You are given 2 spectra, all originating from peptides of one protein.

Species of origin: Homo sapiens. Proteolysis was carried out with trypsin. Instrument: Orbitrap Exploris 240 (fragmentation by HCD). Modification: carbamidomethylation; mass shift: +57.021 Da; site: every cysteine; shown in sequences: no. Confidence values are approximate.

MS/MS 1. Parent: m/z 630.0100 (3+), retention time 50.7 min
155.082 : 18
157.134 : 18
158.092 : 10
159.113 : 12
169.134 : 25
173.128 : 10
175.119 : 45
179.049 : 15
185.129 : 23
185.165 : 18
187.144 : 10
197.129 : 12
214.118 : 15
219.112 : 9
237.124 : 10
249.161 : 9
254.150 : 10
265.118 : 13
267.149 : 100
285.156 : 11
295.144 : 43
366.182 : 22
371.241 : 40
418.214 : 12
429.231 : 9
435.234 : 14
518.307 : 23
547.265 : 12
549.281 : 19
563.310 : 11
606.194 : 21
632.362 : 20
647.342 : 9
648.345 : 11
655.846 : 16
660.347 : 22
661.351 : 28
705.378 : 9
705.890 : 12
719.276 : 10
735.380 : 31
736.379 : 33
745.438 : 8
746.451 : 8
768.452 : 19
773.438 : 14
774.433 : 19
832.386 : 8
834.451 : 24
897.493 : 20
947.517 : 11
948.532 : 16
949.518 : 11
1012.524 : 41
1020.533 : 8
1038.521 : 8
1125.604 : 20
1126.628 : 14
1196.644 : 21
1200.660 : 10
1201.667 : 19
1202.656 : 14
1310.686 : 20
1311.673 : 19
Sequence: FFALVNALDEHLFPVR
Assignment confidence: 99%
Ions assigned:
267.149: a2
175.119: y1
295.144: b2
1012.524: y8
371.241: y3
169.134: internal PV-CO
518.307: y4
185.129: internal AL
366.182: b3
1196.644: y10
1125.604: y9
1310.686: y11
897.493: y7
768.452: y6
157.134: internal AL-CO
655.846: y11^2
214.118: internal VN
197.129: internal PV
563.310: y9^2
285.156: internal VNA
158.092: y1-NH3
705.378: y12^2
219.112: internal FA

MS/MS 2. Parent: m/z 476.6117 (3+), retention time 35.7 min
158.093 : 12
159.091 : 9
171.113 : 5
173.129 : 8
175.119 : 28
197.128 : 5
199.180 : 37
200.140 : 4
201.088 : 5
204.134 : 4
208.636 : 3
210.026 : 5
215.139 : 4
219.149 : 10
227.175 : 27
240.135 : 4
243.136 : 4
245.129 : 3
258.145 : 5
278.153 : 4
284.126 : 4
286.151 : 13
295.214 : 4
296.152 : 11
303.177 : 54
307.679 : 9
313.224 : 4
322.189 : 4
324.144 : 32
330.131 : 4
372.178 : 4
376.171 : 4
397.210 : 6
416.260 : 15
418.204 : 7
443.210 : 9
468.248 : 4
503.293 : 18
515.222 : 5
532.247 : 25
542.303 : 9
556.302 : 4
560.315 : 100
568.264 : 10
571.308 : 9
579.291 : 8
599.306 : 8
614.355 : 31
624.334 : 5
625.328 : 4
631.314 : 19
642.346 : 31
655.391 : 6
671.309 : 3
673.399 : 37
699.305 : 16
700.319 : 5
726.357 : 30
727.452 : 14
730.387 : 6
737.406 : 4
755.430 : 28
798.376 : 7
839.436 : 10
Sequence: AKLEEAILGSIGAR
Assignment confidence: 99%
Ions assigned:
560.315: y6
303.177: y3
673.399: y7
199.180: internal IL-CO
614.355: a6
642.346: b6
755.430: b7
175.119: y1
227.175: internal IL
503.293: y5
416.260: y4
286.151: y3-NH3
158.093: y1-NH3
542.303: y6-H2O
571.308: b5
443.210: internal LEEA
655.391: y7-H2O
258.145: internal LGS
624.334: b6-H2O
171.113: internal LG
201.088: internal EA
243.136: internal LE
295.214: b3-H2O
200.140: b2
215.139: internal LE-CO
240.135: internal LGS-H2O
372.178: internal LEE
330.131: internal EEA
313.224: b3
208.636: y4^2

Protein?
Dedicator of cytokinesis protein 7 (DOCK7, Q96N67).